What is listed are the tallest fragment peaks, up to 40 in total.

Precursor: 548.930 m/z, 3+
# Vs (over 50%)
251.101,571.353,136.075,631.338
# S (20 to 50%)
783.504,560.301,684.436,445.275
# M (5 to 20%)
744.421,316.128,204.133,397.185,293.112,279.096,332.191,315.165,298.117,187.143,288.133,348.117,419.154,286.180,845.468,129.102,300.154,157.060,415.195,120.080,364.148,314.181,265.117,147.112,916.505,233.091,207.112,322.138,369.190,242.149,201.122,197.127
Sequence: DYSAYEATIADLQGK
Assignment confidence: secure, 99%
Modified residues: none
Theoretical neutral mass: 1643.7679 Da
Explained intensity: 63%
Source protein: Keratin 15 (krt94, A0A671TYG0)
Precursor neutral mass: 1643.768 Da
Order taken from the database: D1-Y2, S3-E6
Assigned peaks:
mz,ion
129.102,y1-18
136.075,Y immonium
147.112,y1
204.133,y2
242.149,internal LQ
251.101,a2
265.117,internal YE-28
279.096,b2
293.112,internal YE
300.154,internal IAD
314.181,y3-18
315.165,y3-17
322.138,internal YSA
332.191,y3
348.117,b3-18
364.148,internal AYE
419.154,b4-18
445.275,y4
560.301,y5
631.338,y6
744.421,y7
845.468,y8
916.505,y9
Another precursor seems to contribute: EWVIPVISR, 2+, precursor 549.82. Ions: b2 316.128, b3 415.195, y5 571.353, y6 684.436, y7 783.504

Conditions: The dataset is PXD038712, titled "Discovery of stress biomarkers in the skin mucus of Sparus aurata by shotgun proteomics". Biological source: Sparus aurata. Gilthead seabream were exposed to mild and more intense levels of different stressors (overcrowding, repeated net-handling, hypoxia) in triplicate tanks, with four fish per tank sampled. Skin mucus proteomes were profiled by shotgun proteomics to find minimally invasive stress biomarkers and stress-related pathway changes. Sample details: material: skin mucus; treatment: hypoxia. Protein digestion was performed with trypsin. Spectrometer: Q Exactive.